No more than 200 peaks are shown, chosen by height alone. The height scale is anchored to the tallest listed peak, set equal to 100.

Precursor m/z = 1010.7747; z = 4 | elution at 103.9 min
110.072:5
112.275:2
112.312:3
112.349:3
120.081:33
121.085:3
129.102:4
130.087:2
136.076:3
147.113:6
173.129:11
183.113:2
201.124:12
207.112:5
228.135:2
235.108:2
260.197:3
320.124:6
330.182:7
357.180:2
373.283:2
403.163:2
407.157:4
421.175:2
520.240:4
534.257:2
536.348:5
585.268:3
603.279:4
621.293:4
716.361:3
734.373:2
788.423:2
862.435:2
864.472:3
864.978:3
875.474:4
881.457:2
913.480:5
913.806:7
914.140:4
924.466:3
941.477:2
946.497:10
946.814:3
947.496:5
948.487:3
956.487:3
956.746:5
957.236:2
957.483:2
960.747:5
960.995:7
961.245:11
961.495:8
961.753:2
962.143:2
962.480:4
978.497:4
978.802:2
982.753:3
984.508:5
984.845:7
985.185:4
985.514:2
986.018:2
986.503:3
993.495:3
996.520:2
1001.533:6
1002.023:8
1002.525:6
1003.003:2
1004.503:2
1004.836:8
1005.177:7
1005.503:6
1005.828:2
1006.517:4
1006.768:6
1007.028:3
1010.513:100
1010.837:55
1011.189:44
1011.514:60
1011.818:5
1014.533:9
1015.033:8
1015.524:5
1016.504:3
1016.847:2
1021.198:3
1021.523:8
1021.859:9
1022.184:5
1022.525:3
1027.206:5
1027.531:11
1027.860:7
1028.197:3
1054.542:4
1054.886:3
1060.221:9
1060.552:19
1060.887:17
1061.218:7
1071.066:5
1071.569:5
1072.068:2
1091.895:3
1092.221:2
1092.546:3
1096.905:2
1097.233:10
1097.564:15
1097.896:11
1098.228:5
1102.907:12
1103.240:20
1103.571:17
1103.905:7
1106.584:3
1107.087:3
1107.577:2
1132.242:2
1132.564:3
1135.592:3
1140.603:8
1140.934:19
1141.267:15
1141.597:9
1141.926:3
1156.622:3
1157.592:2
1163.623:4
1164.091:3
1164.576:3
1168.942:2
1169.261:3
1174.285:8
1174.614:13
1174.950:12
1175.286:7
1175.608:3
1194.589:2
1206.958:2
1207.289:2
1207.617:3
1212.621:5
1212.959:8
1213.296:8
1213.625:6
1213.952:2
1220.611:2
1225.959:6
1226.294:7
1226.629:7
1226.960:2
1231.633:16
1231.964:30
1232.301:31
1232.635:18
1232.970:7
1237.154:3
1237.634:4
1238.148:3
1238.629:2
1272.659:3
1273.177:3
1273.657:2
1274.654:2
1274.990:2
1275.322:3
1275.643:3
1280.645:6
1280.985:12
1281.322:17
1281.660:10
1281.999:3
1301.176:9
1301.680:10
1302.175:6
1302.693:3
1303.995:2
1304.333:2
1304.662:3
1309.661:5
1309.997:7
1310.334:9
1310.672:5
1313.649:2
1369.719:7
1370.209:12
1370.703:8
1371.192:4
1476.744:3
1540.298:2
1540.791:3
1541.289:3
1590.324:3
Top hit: LSFGDTLQVQNVHGAFNALGGADRLTSNPLASHDYILK, 0.99
Calculated mass: 4039.0552 Da
Matched intensity: 56%
Measured neutral mass: 4039.070 Da
Matched peaks:
ion	m/z
imm. H	110.072
imm. F	120.081
imm. F 13C	121.085
y1-H2O	129.102
y1-NH3	130.087
imm. Y	136.076
y1	147.113
a2	173.129
b2-H2O	183.113
b2	201.124
internal SF-CO	207.112
internal QV	228.135
internal SF	235.108
y2	260.197
internal FGD	320.124
b3-H2O	330.182
y3	373.283
internal SFGD	407.157
internal FGDT	421.175
b5	520.240
y4	536.348
b6-H2O	603.279
b6	621.293
b7-H2O	716.361
b7	734.373
y6	788.423
b8	862.435
y15^2+	864.472
y15^2+ 13C	864.978
y7	875.474
y26^3+	913.480
y26^3+ 13C	913.806
y26^3+ 13C2	914.140
b18-H2O^2+	941.477
y8	946.497
y8 13C	947.496
y17-H2O^2+	948.487
y36^4+	960.747
y36^4+ 13C	960.995
y36^4+ 13C2	961.245
y36^4+ 13C3	961.495
b28^3+	962.143
b28^3+ 13C	962.480
y28^3+	984.508
y28^3+ 13C	984.845
y28^3+ 13C2	985.185
y28^3+ 13C3	985.514
y19^2+	1014.533
y19^2+ 13C	1015.033
y29^3+	1027.206
y29^3+ 13C	1027.531
y29^3+ 13C2	1027.860
y29^3+ 13C3	1028.197
y30^3+	1060.221
y30^3+ 13C	1060.552
y30^3+ 13C2	1060.887
y30^3+ 13C3	1061.218
y20^2+	1071.066
y20^2+ 13C	1071.569
y20^2+ 13C2	1072.068
y31^3+	1102.907
y31^3+ 13C	1103.240
y31^3+ 13C2	1103.571
y31^3+ 13C3	1103.905
y21^2+	1106.584
y21^2+ 13C	1107.087
y32^3+	1140.603
y32^3+ 13C	1140.934
y32^3+ 13C2	1141.267
y32^3+ 13C3	1141.597
y10	1156.622
y22^2+	1163.623
y33^3+	1174.285
y33^3+ 13C	1174.614
y33^3+ 13C2	1174.950
y33^3+ 13C3	1175.286
y34^3+	1212.621
y34^3+ 13C	1212.959
y34^3+ 13C2	1213.296
y34^3+ 13C3	1213.625
y35^3+	1231.633
y35^3+ 13C	1231.964
y35^3+ 13C2	1232.301
y35^3+ 13C3	1232.635
y23^2+	1237.154
y24^2+	1272.659
y36^3+	1280.645
y36^3+ 13C	1280.985
y36^3+ 13C2	1281.322
y36^3+ 13C3	1281.660
y25^2+	1301.176
y25^2+ 13C	1301.680
y25^2+ 13C2	1302.175
y37^3+	1309.661
y37^3+ 13C	1309.997
y37^3+ 13C2	1310.334
y37^3+ 13C3	1310.672
y26^2+	1369.719
y26^2+ 13C	1370.209
y26^2+ 13C2	1370.703
y29^2+	1540.298
y29^2+ 13C	1540.791
y29^2+ 13C2	1541.289

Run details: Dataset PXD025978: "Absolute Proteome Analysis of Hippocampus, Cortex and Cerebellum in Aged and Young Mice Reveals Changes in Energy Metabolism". Species sampled: Mus musculus. Sample conditions: strain: C57BL/10J; extract: SDS lysate, MED FASP LysC and trypsin digest. Digestion of the proteins employed trypsin. Measured on Q Exactive HF (HCD).